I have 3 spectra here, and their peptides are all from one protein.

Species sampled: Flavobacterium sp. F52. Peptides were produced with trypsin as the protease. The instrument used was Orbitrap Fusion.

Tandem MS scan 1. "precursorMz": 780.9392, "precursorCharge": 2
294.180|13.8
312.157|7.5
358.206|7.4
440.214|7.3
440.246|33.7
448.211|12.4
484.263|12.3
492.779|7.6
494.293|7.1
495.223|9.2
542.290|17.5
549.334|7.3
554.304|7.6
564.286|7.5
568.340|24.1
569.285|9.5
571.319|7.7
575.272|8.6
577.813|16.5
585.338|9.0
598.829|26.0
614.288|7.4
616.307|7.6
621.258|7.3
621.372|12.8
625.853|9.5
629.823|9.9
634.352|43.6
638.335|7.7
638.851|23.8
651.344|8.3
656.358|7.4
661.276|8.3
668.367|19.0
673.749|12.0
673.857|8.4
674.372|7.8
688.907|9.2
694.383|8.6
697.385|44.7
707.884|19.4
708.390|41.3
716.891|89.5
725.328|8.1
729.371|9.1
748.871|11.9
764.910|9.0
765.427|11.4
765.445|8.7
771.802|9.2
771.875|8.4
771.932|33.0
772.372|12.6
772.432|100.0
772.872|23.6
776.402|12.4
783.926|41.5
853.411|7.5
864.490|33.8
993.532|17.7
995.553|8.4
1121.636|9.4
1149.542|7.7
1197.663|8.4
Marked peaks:
* 294.180 = y2
* 549.334 = y5
* 864.490 = y8
* 993.532 = y9
* 1121.636 = y10
* 668.367 = y12²⁺
* 716.891 = y13²⁺
* 440.246 = b4
* 568.340 = b5
* 697.385 = b6
* 542.290 = b10²⁺
* 598.829 = b11²⁺
* 634.352 = b12²⁺
* 707.884 = b13²⁺
* 771.932 = prec-H2O²⁺
* 772.432 = prec-NH3²⁺
* 569.285 = int. PDVKE
* 571.319 = int. PFAALA
Likeliest peptide: KPDVKEPFAALAFK
Confidence in the match: 99%
Runners-up: nothing close

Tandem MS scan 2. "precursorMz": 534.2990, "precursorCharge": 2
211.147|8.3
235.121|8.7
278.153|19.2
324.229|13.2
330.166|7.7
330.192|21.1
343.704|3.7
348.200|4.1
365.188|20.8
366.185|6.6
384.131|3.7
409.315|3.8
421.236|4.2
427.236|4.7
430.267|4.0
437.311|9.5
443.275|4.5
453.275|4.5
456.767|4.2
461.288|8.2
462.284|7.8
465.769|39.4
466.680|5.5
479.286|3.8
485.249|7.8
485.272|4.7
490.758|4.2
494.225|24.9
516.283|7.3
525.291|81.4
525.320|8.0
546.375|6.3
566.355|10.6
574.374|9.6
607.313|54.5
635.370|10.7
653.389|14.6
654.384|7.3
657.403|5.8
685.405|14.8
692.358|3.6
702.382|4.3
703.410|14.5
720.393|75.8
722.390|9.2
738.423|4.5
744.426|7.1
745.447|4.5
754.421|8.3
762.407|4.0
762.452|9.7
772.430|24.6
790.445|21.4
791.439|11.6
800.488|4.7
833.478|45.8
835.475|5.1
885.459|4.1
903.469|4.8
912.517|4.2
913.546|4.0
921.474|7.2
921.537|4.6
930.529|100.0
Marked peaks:
* 278.153 = y2
* 365.188 = y3
* 494.225 = y4
* 607.313 = y5
* 720.393 = y6
* 833.478 = y7
* 930.529 = y8
* 465.769 = y8²⁺
* 235.121 = b2
* 348.200 = b3
* 461.288 = b4
* 574.374 = b5
* 703.410 = b6
* 790.445 = b7
* 921.474 = b8
* 702.382 = y6-H2O
* 912.517 = y8-H2O
* 456.767 = y8-H2O²⁺
* 330.192 = b3-H2O
* 443.275 = b4-H2O
* 685.405 = b6-H2O
* 772.430 = b7-H2O
* 903.469 = b8-H2O
* 546.375 = a5
* 762.452 = a7
* 525.291 = prec-H2O²⁺
* 324.229 = int. PII
* 330.166 = int. LES
* 437.311 = int. PIIL
* 566.355 = int. PIILE
* 653.389 = int. PIILES
Likeliest peptide: HPIILESMK
Confidence in the match: 99%
Runners-up: nothing close

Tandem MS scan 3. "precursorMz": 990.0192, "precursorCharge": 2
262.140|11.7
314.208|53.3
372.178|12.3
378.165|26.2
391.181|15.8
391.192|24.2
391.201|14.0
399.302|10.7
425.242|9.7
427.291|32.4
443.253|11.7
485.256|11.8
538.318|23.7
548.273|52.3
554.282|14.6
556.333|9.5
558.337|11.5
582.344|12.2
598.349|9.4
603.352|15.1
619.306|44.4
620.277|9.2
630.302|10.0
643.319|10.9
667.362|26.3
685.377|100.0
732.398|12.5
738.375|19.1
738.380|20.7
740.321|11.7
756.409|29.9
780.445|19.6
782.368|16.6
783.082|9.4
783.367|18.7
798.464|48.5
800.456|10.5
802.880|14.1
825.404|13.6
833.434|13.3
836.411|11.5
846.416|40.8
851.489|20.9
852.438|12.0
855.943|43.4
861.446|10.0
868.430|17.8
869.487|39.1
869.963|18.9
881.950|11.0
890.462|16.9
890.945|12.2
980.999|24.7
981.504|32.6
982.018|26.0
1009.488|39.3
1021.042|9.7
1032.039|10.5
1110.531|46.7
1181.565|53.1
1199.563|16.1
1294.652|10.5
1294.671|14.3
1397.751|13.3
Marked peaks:
* 262.140 = y2
* 846.416 = y7
* 1009.488 = y8
* 1110.531 = y9
* 1181.565 = y10
* 1294.652 = y11
* 314.208 = b3
* 427.291 = b4
* 556.333 = b5
* 685.377 = b6
* 798.464 = b7
* 869.487 = b8
* 538.318 = b5-H2O
* 667.362 = b6-H2O
* 780.445 = b7-H2O
* 851.489 = b8-H2O
* 980.999 = prec-H2O²⁺
* 981.504 = prec-NH3²⁺
* 372.178 = int. IEE
Likeliest peptide: SILIEEIATYDENLLDK
Confidence in the match: 90%
Runners-up: nothing close

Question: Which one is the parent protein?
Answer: Elongation factor G (fusA, A0ABY0LZK5, Flavobacterium anhuiense).

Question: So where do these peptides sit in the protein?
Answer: SILIEEIATYDENLLDK (224-240), KPDVKEPFAALAFK (321-334), HPIILESMK (413-421).

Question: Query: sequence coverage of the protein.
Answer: Covered: 40 of 718 residues = 6%.